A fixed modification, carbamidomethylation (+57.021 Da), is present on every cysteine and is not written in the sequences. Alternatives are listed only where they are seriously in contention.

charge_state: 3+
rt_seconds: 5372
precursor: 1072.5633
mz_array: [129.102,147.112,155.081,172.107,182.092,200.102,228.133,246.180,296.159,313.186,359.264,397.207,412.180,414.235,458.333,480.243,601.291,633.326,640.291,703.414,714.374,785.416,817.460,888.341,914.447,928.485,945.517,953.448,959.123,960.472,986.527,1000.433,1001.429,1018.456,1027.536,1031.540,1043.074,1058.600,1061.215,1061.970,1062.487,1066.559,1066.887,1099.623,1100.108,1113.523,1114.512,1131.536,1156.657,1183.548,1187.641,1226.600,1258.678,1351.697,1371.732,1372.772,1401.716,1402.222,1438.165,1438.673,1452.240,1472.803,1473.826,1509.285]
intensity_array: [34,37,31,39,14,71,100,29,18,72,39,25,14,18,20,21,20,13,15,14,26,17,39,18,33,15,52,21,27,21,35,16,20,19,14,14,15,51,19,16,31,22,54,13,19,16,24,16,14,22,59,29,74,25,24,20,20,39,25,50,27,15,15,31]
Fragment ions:
ion	m/z
y1	147.112
y2	246.180
y3	359.264
y4	458.333
y6	703.414
y7	817.460
y8	945.517
y9	1058.600
y10	1187.641
y11	1258.678
y13	1472.803
y17^2+	986.527
y18^2+	1043.074
y24^2+	1401.716
y25^2+	1452.240
b2	200.102
b3	313.186
b4	414.235
b9	1018.456
b10	1131.536
y1-18	129.102
y8-17	928.485
b2-18	182.092
b3-17	296.159
b4-17	397.207
b8-17	888.341
b9-18	1000.433
b9-17	1001.429
b10-18	1113.523
b10-17	1114.512
b11-18	1226.600
b16-17^2+	914.447
a2	172.107
precursor-18^3+	1066.559
precursor-17^3+	1066.887
y24^2+ 13C	1402.222
Hits:
- QALTTCDDILIKQDQTLAELQNNMVLVK (90%)
Elemental formula: C137H235N37O47S2; Share of listed intensity explained: 63%; Protein match: Kinesin-like protein KIF20A (KIF20A, O95235); Residues: 773-800; Protein's organism: Homo sapiens; Stretches of unproven order: Q1-A2, T5-I9, K12-Q15, T16-L17, N23-M24

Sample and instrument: The biological source of the sample is Homo sapiens. Sample details: extract: whole proteome; method: triplex SILAC (light/medium/heavy), basic reversed-phase fractionation, Q Exactive; silac mix: light lenalidomide 1 uM, medium lenalidomide 10 uM, heavy DMSO; fraction: 15. Enzyme used for proteolysis: trypsin. Frag. method: HCD.